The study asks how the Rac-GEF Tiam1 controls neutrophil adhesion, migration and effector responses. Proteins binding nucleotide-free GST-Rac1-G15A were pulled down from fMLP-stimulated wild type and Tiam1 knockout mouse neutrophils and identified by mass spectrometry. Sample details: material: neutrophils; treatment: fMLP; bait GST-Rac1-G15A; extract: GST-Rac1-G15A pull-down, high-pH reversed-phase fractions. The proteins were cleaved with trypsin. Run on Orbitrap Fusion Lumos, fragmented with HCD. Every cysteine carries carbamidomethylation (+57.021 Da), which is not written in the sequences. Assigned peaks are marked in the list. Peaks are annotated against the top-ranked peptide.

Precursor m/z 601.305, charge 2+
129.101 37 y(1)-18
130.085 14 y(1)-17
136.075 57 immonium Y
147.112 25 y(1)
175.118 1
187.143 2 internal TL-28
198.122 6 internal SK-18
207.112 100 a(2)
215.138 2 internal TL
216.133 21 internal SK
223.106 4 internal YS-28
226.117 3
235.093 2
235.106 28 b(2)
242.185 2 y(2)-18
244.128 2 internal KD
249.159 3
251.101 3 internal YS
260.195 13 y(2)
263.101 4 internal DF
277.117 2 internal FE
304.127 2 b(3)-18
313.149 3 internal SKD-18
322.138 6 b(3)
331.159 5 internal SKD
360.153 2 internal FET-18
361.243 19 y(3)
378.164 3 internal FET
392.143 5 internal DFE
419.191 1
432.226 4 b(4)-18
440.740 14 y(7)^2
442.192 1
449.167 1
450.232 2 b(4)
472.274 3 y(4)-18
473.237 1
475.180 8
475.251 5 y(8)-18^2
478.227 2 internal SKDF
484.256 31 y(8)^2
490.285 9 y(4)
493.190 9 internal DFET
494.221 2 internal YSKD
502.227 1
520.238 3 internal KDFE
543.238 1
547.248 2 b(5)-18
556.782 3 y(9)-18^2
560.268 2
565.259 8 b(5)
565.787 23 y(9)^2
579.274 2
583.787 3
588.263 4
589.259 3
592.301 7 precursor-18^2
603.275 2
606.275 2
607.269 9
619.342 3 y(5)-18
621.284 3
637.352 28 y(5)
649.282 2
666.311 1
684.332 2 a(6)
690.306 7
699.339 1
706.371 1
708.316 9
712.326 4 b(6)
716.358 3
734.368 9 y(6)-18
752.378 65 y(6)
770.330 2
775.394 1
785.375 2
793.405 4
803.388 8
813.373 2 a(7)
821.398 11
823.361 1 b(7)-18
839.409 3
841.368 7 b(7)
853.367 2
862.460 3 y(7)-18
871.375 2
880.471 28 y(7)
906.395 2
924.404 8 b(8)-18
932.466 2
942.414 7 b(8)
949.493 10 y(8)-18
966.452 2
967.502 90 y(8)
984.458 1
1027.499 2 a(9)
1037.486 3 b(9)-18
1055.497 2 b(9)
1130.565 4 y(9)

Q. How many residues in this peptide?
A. Peptide length = 10 residues.

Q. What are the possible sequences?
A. AYSKDFETLK
ID confidence: 99%

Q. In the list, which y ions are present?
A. y1, y2, y3, y4, y5, y6, y7, y8 and y9.

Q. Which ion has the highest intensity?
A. Assignment for m/z 207.112: a(2), i.e. the first 2 residues (AY), charge 1+, minus CO.

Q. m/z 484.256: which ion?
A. The signal at m/z 484.256 corresponds to y(8)^2, namely the last 8 residues (SKDFETLK), charge 2+.

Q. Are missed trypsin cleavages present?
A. Total missed: 1 (after K4).